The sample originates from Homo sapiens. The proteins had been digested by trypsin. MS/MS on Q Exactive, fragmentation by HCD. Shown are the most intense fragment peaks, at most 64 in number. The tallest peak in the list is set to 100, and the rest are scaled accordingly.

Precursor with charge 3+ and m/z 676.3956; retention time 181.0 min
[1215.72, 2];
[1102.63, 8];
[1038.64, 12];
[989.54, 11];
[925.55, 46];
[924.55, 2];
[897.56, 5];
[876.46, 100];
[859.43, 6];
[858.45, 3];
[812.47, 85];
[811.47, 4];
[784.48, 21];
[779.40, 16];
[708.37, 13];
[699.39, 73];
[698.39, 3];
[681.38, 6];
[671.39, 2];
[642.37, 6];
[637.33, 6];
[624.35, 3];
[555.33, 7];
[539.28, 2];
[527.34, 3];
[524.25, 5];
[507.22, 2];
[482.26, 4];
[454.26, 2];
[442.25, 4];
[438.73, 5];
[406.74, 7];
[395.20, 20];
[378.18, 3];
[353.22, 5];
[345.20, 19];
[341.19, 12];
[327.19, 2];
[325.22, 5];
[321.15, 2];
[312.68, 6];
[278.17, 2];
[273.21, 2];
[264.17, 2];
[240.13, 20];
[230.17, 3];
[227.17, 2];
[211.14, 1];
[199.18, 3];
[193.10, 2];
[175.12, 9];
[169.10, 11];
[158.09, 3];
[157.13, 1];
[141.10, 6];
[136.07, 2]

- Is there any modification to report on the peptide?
  Yes, the peptide carries a TMT 6/10/11-plex tag on the N-terminus.

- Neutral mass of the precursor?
  That works out to 2026.165 Da: (m/z − 1.00728) × 3.

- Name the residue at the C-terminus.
  Arginine, R.

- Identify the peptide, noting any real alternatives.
  (+229.16)-DPLSGLLLLPAALEGYR
Chance of being right: 0.99

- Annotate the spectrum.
  175.12 y1+, 395.20 y3+, 524.25 y4+, 637.33 y5+, 708.37 y6+, 779.40 y7+, 876.46 y8+, 438.73 y8++, 989.54 y9+, 1102.63 y10+, 1215.72 y11+, 345.20 b1+, 442.25 b2+, 555.33 b3+, 642.37 b4+, 699.39 b5+, 812.47 b6+, 925.55 b7+, 1038.64 b8+, 158.09 y1-NH3+, 321.15 y2-NH3+, 378.18 y3-NH3+, 507.22 y4-NH3+, 858.45 y8-H2O+, 859.43 y8-NH3+, 624.35 b4-H2O+, 681.38 b5-H2O+, 527.34 a3+, 784.48 a6+, 897.56 a7+, 141.10 internal PA-CO, 169.10 internal PA, 199.18 internal LL-CO, 211.14 internal PL, 227.17 internal LL, 240.13 internal PAA, 353.22 internal LPAA, 482.26 internal PAALE, 539.28 internal PAALEG, 136.07 Imm-Y, 230.17 intact tag

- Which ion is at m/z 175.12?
  The m/z 175.12 peak is y1+, meaning the last residue (R), charge 1+.

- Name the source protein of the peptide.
  Envoplakin (EVPL, Q92817), residues 2003 to 2019.

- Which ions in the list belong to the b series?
  b1, b2, b3, b4, b5, b6, b7 and b8.

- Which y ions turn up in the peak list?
  y1, y3, y4, y5, y6, y7, y8, y9, y10 and y11.